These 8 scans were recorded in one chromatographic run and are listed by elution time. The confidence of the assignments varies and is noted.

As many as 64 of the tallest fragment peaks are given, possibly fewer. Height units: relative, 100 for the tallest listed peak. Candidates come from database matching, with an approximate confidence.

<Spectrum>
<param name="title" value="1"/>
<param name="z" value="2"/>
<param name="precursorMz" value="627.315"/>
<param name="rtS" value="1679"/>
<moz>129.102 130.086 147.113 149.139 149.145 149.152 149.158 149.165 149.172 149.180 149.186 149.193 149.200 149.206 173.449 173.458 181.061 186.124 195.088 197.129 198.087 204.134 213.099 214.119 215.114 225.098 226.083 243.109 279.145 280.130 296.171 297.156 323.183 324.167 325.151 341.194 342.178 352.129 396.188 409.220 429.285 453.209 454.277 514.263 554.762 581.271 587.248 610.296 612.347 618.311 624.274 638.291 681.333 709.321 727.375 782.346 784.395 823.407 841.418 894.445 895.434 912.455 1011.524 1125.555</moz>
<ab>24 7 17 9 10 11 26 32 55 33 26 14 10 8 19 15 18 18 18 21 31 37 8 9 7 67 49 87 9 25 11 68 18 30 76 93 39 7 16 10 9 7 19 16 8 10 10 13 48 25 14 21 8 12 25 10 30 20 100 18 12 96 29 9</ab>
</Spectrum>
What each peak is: 147.11 -> y1 +K, 204.13 -> y2 +G, 341.19 -> y3 +H, 454.28 -> y4 +L, 612.35 -> y6 +GT, 727.38 -> y7 +N[Deamidated], 784.40 -> y8 +G, 841.42 -> y9 +G, 912.46 -> y10 +A, 1011.52 -> y11 +V, 243.11 -> b2 +QN, 342.18 -> b3 +V, 129.10 -> y1-H2O, 130.09 -> y1-NH3, 186.12 -> y2-H2O, 323.18 -> y3-H2O, 823.41 -> y9-H2O, 894.45 -> y10-H2O, 225.10 -> b2-H2O, 226.08 -> b2-NH3, 324.17 -> b3-H2O, 325.15 -> b3-NH3, 396.19 -> b4-NH3, 453.21 -> b5-NH3, 624.27 -> b7-H2O, 782.35 -> b9-H2O, 895.43 -> b10-H2O, 215.11 -> a2, 618.31 -> parent-H2O^2, 195.09 -> int HG, 214.12 -> int NV, 409.22 -> int GTLH
Match: QNVAGGN[Deamidated]GTLHGK 99%
Observed mass: 1252.615 Da

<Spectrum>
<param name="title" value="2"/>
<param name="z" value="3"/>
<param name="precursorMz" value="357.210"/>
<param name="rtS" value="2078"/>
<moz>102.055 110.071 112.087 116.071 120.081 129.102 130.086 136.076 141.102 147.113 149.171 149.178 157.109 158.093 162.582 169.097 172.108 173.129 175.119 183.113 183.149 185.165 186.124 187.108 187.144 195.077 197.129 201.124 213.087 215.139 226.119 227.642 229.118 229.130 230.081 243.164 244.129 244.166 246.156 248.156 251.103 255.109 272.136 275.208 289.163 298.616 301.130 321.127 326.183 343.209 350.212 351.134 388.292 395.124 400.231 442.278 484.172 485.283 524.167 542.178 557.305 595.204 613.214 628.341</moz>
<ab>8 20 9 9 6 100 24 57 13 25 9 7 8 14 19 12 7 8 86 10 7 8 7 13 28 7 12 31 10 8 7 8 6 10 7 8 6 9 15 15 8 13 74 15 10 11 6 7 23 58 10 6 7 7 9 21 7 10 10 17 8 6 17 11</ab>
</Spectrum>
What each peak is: 175.12 -> y1 +R, 246.16 -> y2 +A, 343.21 -> y3 +P, 172.11 -> y3^2, 442.28 -> y4 +V, 557.31 -> y5 +D, 272.14 -> b2 +RN[Deamidated], 400.23 -> b3 +K, 628.34 -> b5 +LD, 157.11 -> y1-H2O, 158.09 -> y1-NH3, 229.13 -> y2-NH3, 326.18 -> y3-NH3, 255.11 -> b2-NH3, 248.16 -> b4-H2O^2, 112.09 -> imm(R-NH3)
Match: RN[Deamidated]KLDVPAR 90%
Observed mass: 1068.608 Da

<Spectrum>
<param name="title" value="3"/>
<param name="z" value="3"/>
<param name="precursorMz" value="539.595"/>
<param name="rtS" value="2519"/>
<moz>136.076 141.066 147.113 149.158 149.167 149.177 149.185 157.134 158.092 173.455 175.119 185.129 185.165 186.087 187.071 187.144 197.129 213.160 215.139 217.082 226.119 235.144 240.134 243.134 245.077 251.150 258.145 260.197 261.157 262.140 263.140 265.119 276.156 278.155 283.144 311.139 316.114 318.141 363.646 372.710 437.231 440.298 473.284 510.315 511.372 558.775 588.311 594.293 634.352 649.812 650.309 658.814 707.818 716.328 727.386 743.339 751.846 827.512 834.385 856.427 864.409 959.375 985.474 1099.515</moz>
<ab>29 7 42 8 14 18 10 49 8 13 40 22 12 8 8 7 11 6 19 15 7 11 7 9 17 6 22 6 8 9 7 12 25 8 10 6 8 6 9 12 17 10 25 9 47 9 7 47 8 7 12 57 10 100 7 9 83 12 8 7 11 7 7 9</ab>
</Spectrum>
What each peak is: 175.12 -> y1 +R, 473.28 -> y4 +NAL, 588.31 -> y5 +D, 372.71 -> y6^2 +R, 437.23 -> y7^2 +E, 558.78 -> y9^2 +NE, 594.29 -> y10^2 +A, 658.81 -> y11^2 +E, 716.33 -> y12^2 +D, 751.85 -> y13^2 +A, 185.13 -> b2 +LA, 158.09 -> y1-NH3, 727.39 -> y6-NH3, 856.43 -> y7-NH3, 985.47 -> y8-NH3, 1099.52 -> y9-NH3, 649.81 -> y11-H2O^2, 707.82 -> y12-NH3^2, 743.34 -> y13-NH3^2, 157.13 -> a2, 186.09 -> int AN, 187.07 -> int AD, 217.08 -> int DE-CO, 245.08 -> int DE, 316.11 -> int ADE, 650.31 -> y11-H2O^2 iso1
Match: LADEANEERDNALR via the M+1 peak 99%
Observed mass: 1615.763 Da (M+1 peak)

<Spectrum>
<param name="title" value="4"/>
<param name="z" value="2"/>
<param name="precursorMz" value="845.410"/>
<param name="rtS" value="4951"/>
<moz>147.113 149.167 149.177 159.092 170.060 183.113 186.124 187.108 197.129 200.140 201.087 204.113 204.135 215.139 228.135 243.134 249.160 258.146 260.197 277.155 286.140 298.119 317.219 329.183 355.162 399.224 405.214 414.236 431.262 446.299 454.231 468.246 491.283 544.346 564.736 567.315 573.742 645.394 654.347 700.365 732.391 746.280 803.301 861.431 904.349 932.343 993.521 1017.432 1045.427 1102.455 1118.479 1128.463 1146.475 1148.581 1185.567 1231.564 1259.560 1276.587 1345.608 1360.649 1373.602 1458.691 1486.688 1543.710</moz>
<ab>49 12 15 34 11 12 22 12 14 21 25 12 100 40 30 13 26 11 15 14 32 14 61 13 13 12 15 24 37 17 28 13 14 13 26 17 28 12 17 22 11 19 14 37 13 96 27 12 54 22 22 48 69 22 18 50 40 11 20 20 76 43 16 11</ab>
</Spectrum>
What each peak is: 147.11 -> y1 +K, 204.14 -> y2 +G, 317.22 -> y3 +L, 431.26 -> y4 +N, 544.35 -> y5 +L, 645.39 -> y6 +T, 746.28 -> b6, 803.30 -> b7 +G, 932.34 -> b8 +E, 1045.43 -> b9 +L, 1146.48 -> b10 +T, 573.74 -> b10^2, 1259.56 -> b11 +L, 1373.60 -> b12 +N, 1486.69 -> b13 +L, 1543.71 -> b14 +G, 186.12 -> y2-H2O, 187.11 -> y2-NH3, 414.24 -> y4-NH3, 1128.46 -> b10-H2O, 564.74 -> b10-H2O^2, 904.35 -> a8, 1017.43 -> a9, 1118.48 -> a10, 1231.56 -> a11, 1345.61 -> a12, 1458.69 -> a13, 197.13 -> int LT-H2O, 200.14 -> int LN-CO, 215.14 -> int LT, 228.14 -> int LN, 243.13 -> int EL, 329.18 -> int TLN
Match: C[Pyro-carbamidomethyl]TDRETGELTLNLGK 65%
Observed mass: 1688.805 Da

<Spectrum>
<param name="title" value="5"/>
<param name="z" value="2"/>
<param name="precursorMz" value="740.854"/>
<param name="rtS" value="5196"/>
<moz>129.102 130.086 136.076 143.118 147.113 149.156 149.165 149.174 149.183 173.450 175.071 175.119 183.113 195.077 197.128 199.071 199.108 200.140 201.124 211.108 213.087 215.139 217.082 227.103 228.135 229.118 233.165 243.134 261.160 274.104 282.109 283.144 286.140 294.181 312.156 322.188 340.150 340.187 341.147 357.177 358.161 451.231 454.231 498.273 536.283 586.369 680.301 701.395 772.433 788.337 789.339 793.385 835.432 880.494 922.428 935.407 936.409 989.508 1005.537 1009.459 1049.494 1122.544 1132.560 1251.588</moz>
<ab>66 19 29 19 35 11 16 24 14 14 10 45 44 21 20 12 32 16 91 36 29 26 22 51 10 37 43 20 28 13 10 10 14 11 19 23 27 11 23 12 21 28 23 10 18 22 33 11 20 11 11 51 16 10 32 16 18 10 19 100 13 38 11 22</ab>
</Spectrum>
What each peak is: 175.12 -> y1 +R, 322.19 -> y2 +F, 451.23 -> y3 +E, 680.30 -> y5 +ND, 793.39 -> y6 +I, 922.43 -> y7 +E, 1009.46 -> y8 +S, 1122.54 -> y9 +L, 1251.59 -> y10 +E, 229.12 -> b2 +EV, 358.16 -> b3 +E, 211.11 -> b2-H2O, 340.15 -> b3-H2O, 201.12 -> a2, 357.18 -> int EIN
Match: EVELSEINDEFR via the M+1 peak 99%
Observed mass: 1479.693 Da (M+1 peak)

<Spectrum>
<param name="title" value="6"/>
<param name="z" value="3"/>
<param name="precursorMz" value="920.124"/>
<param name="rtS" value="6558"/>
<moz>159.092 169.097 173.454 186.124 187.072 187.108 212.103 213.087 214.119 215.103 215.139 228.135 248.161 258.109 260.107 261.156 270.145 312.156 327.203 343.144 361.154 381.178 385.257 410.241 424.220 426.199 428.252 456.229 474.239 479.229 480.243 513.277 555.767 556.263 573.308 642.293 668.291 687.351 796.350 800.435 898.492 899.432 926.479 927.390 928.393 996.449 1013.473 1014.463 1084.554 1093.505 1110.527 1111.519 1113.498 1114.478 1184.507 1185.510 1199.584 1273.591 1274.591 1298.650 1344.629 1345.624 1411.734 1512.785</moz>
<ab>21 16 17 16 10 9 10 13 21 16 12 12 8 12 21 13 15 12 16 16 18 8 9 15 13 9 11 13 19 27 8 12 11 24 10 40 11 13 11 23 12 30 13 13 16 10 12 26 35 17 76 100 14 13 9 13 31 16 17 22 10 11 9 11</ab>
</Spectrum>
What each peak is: 248.16 -> y2 +TK, 479.23 -> y4 +C[Carbamidomethyl]A, 642.29 -> y5 +Y, 899.43 -> y8 +GSI, 1013.47 -> y9 +N, 1110.53 -> y10 +P, 555.77 -> y10^2, 1273.59 -> y11 +Y, 1344.63 -> y12 +A, 260.11 -> b2 +VC[Carbamidomethyl], 361.15 -> b3 +T, 474.24 -> b4 +I, 573.31 -> b5 +V, 687.35 -> b6 +N, 800.44 -> b7 +I, 996.45 -> y9-NH3, 1093.51 -> y10-NH3, 343.14 -> b3-H2O, 456.23 -> b4-H2O, 926.48 -> b9-H2O, 228.14 -> int VAG, 258.11 -> int AGE, 327.20 -> int IVN, 428.25 -> int TIVN, 1274.59 -> y11 iso1, 1345.62 -> y12 iso1
Match: VC[Carbamidomethyl]TIVNIGSVAGEIAYPNGSIYC[Carbamidomethyl]ATK via the M+1 peak 80%
Observed mass: 2757.350 Da (M+1 peak)

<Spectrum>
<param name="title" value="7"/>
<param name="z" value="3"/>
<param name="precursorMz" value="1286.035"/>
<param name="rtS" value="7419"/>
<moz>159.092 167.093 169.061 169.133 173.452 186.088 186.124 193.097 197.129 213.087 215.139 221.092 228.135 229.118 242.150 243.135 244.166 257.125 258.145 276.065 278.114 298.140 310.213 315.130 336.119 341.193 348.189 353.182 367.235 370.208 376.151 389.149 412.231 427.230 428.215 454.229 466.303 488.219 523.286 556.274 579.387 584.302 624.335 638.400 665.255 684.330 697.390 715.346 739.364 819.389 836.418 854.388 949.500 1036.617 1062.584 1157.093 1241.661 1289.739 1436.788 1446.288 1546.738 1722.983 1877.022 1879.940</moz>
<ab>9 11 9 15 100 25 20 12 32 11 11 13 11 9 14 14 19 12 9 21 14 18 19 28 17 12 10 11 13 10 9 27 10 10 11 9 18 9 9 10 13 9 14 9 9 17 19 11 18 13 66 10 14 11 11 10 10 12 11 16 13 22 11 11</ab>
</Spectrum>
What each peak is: 341.19 -> y2 +H[Carbamidomethyl]K, 412.23 -> y3 +A, 638.40 -> y5 +LI, 1036.62 -> y9, 186.09 -> b2 +NA, 315.13 -> b3 +E, 428.22 -> b4 +L, 556.27 -> b5 +Q, 684.33 -> b6 +Q, 169.06 -> b2-NH3, 278.11 -> int GGY, 310.21 -> int IPV, 367.24 -> int GIPV, 370.21 -> int LQQ, 427.23 -> int QQLG, 466.30 -> int PVIVG, 579.39 -> int PVIVGI
Match: NAELQQLGIPVIVGIYGTNPAGGGYHSISPTILIAH[Carbamidomethyl]K 40%
Observed mass: 3855.083 Da

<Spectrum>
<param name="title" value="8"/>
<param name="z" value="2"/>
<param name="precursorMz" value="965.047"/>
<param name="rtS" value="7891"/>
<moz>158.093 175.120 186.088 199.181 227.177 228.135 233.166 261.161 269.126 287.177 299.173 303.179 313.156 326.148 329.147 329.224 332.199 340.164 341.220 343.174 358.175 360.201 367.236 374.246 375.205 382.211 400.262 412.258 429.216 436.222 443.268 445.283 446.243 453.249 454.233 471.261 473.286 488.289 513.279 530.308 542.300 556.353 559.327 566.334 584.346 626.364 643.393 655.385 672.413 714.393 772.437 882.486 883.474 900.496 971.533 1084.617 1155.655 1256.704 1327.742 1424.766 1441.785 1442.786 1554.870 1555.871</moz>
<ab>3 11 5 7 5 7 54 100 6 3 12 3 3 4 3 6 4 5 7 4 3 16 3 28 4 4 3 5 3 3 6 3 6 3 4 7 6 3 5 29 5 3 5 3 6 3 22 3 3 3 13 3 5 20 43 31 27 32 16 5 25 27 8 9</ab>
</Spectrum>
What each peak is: 175.12 -> y1 +R, 303.18 -> y2 +Q, 360.20 -> y3 +G, 473.29 -> y4 +L, 530.31 -> y5 +G, 643.39 -> y6 +I, 772.44 -> y7 +E, 900.50 -> y8 +Q, 971.53 -> y9 +A, 1084.62 -> y10 +L, 1155.66 -> y11 +A, 1256.70 -> y12 +T, 1327.74 -> y13 +A, 1441.79 -> y14 +N, 1554.87 -> y15 +I, 261.16 -> b2 +LF, 374.25 -> b3 +I, 672.41 -> b6 +INA, 158.09 -> y1-NH3, 343.17 -> y3-NH3, 513.28 -> y5-NH3, 626.36 -> y6-NH3, 882.49 -> y8-H2O, 883.47 -> y8-NH3, 1424.77 -> y14-NH3, 584.35 -> b5-NH3, 655.39 -> b6-NH3, 233.17 -> a2, 186.09 -> int NA, 199.18 -> int II-CO, 227.18 -> int II, 228.14 -> int IN, 299.17 -> int INA, 329.15 -> int AQE, 341.22 -> int IIN, 358.18 -> int NATA, 412.26 -> int IINA, 488.29 -> int FIIN, 1442.79 -> y14 iso1, 1555.87 -> y15 iso1
Match: LFIINATALAQEIGLGQR via the M+1 peak 90%
Observed mass: 1928.079 Da (M+1 peak)

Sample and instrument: The sample was taken from Fusobacterium nucleatum subsp. nucleatum ATCC 23726. Recorded for this sample: strain: ATCC 23726; material: cells; genome: NZ_CP028109.1. Digested with trypsin. Spectra from Orbitrap Fusion, fragmentation method HCD.